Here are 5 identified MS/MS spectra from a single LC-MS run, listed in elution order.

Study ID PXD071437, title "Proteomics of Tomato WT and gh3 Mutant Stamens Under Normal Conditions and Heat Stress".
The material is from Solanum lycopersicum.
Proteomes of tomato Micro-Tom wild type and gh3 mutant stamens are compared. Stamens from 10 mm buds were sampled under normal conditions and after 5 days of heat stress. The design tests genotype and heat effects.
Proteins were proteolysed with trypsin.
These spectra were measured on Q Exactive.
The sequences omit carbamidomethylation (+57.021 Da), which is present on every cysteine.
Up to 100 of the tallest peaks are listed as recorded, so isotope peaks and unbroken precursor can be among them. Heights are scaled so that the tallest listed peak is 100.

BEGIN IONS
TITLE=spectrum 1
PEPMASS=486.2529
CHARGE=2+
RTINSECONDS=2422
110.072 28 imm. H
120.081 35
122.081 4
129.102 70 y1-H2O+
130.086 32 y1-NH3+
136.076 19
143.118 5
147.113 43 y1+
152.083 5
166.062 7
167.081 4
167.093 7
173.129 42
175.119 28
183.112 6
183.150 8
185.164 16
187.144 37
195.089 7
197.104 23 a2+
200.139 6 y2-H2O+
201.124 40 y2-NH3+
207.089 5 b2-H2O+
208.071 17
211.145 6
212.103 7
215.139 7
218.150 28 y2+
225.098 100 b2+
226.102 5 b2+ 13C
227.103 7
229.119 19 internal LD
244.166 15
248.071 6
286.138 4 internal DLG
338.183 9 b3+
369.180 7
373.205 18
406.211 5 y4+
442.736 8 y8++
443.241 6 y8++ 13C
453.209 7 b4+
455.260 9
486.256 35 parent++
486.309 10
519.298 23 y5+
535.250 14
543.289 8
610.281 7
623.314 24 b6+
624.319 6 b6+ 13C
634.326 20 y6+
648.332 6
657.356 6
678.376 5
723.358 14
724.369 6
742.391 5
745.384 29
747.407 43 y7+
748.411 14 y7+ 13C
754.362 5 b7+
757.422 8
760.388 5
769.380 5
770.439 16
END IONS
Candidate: SHLDLGMAK
Conf.: confident
Calculated mass: 970.4906 Da; Intensity explained: 56%

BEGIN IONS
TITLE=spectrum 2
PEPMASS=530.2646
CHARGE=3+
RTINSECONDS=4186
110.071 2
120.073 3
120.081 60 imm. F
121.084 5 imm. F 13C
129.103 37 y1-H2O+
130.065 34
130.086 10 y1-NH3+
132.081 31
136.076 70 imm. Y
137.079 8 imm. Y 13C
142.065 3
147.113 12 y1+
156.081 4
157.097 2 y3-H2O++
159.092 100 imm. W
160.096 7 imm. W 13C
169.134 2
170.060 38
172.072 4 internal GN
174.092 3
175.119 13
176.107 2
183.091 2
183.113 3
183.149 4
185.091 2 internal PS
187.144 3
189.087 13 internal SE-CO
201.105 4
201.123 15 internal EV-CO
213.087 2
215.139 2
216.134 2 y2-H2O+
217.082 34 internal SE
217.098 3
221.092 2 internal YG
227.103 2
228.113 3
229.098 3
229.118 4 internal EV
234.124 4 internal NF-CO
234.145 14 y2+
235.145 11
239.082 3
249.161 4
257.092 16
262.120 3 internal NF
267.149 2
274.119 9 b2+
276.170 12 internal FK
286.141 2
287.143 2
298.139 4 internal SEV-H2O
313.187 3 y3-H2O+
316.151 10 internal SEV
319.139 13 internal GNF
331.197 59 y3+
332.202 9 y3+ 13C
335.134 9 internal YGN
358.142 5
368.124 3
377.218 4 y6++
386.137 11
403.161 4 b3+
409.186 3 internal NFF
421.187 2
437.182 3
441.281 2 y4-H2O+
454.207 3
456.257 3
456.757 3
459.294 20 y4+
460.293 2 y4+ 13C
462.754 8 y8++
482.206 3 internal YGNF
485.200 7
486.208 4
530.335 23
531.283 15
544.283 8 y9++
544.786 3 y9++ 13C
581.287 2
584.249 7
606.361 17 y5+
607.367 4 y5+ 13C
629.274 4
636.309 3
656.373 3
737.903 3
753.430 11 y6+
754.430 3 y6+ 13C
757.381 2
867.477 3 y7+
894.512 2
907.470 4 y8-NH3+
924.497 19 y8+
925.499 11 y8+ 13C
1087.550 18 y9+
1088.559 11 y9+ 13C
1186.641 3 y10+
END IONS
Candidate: WSEVYGNFFKPSK
Conf.: confident
Calculated mass: 1587.7722 Da; Intensity explained: 69%

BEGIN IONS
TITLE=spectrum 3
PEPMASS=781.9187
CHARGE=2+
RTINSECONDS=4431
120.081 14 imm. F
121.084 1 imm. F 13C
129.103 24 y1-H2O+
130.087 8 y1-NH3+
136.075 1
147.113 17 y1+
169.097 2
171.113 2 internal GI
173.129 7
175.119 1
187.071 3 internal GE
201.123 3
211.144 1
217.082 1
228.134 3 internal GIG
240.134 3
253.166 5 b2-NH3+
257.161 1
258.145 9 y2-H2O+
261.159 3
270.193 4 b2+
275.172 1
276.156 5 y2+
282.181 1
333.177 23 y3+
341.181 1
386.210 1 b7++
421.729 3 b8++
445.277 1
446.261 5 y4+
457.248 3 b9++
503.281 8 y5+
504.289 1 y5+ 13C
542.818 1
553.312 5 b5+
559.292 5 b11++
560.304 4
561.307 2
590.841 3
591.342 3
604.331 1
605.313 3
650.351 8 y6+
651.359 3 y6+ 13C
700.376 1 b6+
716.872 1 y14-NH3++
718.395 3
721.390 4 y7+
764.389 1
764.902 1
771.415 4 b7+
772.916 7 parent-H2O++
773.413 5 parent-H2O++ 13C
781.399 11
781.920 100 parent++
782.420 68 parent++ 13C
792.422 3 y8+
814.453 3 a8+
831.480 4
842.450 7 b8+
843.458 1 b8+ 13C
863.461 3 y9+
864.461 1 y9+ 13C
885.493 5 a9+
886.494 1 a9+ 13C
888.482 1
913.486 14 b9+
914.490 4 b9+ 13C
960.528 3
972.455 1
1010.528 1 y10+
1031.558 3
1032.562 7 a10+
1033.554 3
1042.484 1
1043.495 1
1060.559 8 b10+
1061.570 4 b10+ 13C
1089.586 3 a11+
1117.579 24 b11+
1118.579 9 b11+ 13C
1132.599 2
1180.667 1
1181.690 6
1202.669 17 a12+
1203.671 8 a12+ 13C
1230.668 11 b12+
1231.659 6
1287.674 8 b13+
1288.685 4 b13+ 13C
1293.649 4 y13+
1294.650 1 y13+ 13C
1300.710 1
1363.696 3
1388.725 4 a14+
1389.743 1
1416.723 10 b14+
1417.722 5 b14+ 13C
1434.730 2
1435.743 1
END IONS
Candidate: LRGPEFAAAFGIGEK
Conf.: confident
Calculated mass: 1561.8253 Da; Intensity explained: 83%

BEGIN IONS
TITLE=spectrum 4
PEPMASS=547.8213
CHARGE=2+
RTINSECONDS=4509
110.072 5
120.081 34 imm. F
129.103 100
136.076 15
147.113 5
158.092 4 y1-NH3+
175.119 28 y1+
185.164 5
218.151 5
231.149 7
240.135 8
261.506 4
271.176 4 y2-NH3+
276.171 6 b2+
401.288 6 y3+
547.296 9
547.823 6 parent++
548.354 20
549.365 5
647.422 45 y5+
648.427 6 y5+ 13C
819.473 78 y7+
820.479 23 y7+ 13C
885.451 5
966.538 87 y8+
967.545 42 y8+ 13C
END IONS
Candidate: KFGDVFLLR
Conf.: confident
Calculated mass: 1093.6284 Da; Intensity explained: 66%

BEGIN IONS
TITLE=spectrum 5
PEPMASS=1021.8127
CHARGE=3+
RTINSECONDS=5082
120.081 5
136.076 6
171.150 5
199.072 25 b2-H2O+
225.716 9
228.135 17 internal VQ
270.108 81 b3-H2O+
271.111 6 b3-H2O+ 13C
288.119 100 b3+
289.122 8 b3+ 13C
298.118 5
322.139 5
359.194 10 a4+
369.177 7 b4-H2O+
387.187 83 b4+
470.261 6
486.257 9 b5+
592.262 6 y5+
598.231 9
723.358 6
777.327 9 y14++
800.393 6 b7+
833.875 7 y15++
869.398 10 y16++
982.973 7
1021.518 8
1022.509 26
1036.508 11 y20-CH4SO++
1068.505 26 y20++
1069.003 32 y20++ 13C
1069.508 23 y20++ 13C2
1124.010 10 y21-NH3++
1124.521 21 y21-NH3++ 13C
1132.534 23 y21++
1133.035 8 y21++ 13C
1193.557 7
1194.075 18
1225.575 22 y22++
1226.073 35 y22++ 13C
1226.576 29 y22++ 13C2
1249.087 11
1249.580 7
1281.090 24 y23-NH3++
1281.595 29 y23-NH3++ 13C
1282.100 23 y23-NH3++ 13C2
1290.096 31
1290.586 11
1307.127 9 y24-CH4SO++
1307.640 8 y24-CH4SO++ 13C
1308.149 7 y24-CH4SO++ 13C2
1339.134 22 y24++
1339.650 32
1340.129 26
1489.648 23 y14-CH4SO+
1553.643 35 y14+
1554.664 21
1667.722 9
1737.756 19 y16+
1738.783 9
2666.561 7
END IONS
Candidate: DTAVVQWQGDLLAIGATENDM[Oxidation]ARDENSK
Conf.: probable
Calculated mass: 3062.4251 Da; Intensity explained: 74%